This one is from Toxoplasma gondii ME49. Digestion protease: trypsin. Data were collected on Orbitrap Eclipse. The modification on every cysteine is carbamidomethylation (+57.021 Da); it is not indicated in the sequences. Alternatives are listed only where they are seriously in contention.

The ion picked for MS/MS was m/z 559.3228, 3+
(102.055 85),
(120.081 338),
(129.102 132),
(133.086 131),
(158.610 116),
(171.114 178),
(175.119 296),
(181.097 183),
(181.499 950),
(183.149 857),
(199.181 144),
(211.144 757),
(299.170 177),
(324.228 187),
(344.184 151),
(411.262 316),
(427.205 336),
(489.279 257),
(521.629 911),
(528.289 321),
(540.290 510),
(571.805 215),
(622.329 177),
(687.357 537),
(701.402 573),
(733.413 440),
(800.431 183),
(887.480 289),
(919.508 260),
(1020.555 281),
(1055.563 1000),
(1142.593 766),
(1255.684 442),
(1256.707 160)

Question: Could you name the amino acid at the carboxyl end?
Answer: R = arginine.

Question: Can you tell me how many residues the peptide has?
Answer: 15 residues.

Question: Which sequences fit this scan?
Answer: LPPLLSPASLFLHDR, 99%

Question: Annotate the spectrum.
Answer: immonium F (120.081), y1 (175.119), a2 (183.149), b2 (211.144), internal PLL (324.228), y5++ (344.184), internal PLLS (411.262), y3 (427.205), y13+++ (489.279), y14+++ (521.629), y9++ (528.289), y4 (540.290), y10++ (571.805), y5 (687.357), y13++ (733.413), y6 (800.431), y7 (887.480), y9 (1055.563), y10 (1142.593), y11 (1255.684)